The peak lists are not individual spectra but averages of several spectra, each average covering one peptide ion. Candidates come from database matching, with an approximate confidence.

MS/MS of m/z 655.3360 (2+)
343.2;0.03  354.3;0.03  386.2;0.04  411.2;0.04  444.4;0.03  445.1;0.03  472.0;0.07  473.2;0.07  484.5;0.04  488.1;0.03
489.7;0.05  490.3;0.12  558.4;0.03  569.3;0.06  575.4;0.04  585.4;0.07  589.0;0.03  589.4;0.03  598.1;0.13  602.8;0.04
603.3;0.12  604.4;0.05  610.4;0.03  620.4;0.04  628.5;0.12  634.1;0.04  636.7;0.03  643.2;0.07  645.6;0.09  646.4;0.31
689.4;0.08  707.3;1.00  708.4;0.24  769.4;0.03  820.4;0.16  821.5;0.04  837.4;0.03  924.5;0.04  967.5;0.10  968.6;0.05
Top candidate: DGGLFIPHSPNR (0.99)
Modified residues: none; Elemental formula: C58H88N18O17; Bonds covered: 8 of 11
Ions assigned:
343.2;0.03(b4)  354.3;0.03(y6^2)  386.2;0.04(y3)  411.2;0.04(none)  444.4;0.03(none)  445.1;0.03(none)  472.0;0.07(none)  473.2;0.07(none)  484.5;0.04(none)  488.1;0.03(none)
489.7;0.05(none)  490.3;0.12(b5)  558.4;0.03(none)  569.3;0.06(y10^2)  575.4;0.04(none)  585.4;0.07(none)  589.0;0.03(none)  589.4;0.03(none)  598.1;0.13(y11^2)  602.8;0.04(none)
603.3;0.12(b6)  604.4;0.05(b6 13C)  610.4;0.03(y5)  620.4;0.04(none)  628.5;0.12(none)  634.1;0.04(none)  636.7;0.03(none)  643.2;0.07(none)  645.6;0.09(none)  646.4;0.31(p-H2O^2)
689.4;0.08(y6-H2O)  707.3;1.00(y6)  708.4;0.24(y6 13C)  769.4;0.03(none)  820.4;0.16(y7)  821.5;0.04(y7 13C)  837.4;0.03(b8)  924.5;0.04(b9)  967.5;0.10(y8)  968.6;0.05(y8 13C)

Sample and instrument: The origin of the sample is Schizosaccharomyces pombe. Precursors were fragmented using CID. MS2 resolution: low (0.5 m/z tolerance).